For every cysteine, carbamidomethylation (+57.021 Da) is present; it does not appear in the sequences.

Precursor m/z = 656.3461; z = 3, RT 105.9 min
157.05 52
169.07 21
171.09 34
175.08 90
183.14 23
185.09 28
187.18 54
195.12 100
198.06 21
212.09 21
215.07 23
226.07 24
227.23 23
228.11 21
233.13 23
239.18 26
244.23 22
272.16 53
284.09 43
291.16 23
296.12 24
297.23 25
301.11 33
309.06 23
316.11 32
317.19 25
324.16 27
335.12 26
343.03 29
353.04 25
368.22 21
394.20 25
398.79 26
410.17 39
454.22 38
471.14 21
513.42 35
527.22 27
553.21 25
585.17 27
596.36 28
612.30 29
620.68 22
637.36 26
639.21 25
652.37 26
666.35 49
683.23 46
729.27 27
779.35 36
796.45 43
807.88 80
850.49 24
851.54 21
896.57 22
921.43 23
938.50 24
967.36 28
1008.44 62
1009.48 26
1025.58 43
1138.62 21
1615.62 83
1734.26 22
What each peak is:
| m/z | ion |
|---|---|
| 157.05 | y1-18 |
| 175.08 | y1 |
| 198.06 | b2-18 |
| 215.07 | y3^2 |
| 272.16 | y2 |
| 335.12 | b3-18 |
| 353.04 | b3 |
| 398.79 | y7^2 |
| 410.17 | b4 |
| 513.42 | y10^2 |
| 612.30 | y5 |
| 620.68 | y12^2 |
| 666.35 | y6-17 |
| 683.23 | y6 |
| 729.27 | y14^2 |
| 779.35 | y15^2 |
| 796.45 | y7 |
| 807.88 | y16^2 |
| 850.49 | y8-17 |
| 938.50 | y9 |
| 1025.58 | y10 |
| 1138.62 | y11 |
Sequences that fit: {"NTHGTGCTLSAALAALRPR": 0.99}
Elemental formula: C81H139N29O26S
Monoisotopic mass: 1966.0167 Da
Cleavages seen: 13 of 18
Protein: Hydroxymethylpyrimidine/phosphomethylpyrimidine kinase (thiD, P76422)
Position in protein: 207-225
Protein's organism: Escherichia coli
Precursor neutral mass: 1966.016 Da
Stretches of unproven order: N1-H3, G6-C7, A15-L16

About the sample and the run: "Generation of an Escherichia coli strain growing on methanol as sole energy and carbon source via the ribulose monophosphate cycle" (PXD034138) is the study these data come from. The specimen is from Escherichia coli. Proteins were digested with trypsin. Acquisition was done on Orbitrap Fusion Lumos. The fragment scans are low resolution (about ±0.5 m/z).